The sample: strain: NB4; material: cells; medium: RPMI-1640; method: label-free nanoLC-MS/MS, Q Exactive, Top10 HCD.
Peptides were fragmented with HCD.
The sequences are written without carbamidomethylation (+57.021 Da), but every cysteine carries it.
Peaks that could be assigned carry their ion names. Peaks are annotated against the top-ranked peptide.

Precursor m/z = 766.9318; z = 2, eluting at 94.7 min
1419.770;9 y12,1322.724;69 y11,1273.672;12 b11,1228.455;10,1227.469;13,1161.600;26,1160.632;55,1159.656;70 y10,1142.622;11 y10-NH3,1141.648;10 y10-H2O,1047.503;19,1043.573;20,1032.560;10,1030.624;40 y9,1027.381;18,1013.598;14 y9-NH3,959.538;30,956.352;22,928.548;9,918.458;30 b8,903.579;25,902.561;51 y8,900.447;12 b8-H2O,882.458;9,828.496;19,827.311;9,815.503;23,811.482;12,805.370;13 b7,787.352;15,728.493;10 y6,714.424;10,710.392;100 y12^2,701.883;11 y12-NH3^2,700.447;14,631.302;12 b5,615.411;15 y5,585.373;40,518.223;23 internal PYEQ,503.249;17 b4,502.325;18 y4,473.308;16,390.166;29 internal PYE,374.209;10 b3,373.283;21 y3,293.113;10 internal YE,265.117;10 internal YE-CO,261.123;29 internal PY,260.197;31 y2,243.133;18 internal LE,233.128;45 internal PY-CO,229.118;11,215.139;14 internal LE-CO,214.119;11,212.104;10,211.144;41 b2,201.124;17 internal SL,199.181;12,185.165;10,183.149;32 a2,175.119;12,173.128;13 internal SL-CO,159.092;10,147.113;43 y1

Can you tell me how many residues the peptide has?
13 residues in total.

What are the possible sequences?
LPYEQSSLLELIK [almost certain]

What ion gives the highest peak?
At m/z 710.392: y12^2, corresponding to the last 12 residues (PYEQSSLLELIK), charge 2+.

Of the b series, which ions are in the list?
b2, b3, b4, b5, b7, b8 and b11.